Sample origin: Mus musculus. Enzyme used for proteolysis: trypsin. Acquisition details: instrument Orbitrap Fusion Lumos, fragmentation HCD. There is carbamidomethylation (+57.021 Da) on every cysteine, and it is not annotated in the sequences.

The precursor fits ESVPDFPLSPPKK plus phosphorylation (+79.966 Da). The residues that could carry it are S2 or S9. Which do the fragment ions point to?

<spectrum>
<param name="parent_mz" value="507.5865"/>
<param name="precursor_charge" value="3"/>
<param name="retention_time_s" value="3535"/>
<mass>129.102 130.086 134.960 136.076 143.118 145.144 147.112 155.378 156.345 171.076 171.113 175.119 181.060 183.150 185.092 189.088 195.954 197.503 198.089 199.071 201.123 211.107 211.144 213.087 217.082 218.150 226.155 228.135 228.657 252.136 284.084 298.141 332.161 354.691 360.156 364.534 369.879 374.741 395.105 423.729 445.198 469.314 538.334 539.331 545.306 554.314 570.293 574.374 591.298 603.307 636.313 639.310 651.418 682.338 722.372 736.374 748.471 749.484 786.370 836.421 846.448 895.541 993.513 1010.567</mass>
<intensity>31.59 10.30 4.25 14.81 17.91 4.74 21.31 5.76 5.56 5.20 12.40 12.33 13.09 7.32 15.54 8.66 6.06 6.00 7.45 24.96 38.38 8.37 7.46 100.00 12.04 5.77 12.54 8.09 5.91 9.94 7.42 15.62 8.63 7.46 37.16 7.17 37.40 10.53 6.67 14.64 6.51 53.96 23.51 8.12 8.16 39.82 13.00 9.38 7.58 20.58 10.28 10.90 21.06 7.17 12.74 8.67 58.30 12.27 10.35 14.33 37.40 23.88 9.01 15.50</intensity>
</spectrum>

Supporting ion data: y7^2 at 423.729, y10^2 at 603.307 and y7 at 846.448. Fit: S9, not S2. The modified site is S9, giving ESVPDFPLS(ph)PPKK.

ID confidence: 99%
Explained peaks:
  129.10 y1-18
  130.09 y1-17
  147.11 y1
  183.15 PL-28 internal
  185.09 PD-28 internal
  189.09 a2
  199.07 b2-18
  211.14 PL internal
  213.09 PD internal
  217.08 b2
  226.16 PK internal
  298.14 b3-18
  360.16 PDF internal
  374.74 y7-98^2
  423.73 y7^2
  469.31 y4
  538.33 y5-98
  554.31 y10-98^2
  570.29 PDFPL internal
  603.31 y10^2
  636.31 y5
  651.42 y6-98
  748.47 y7-98
  846.45 y7
  895.54 y8-98
  993.51 y8
  1010.57 y9-98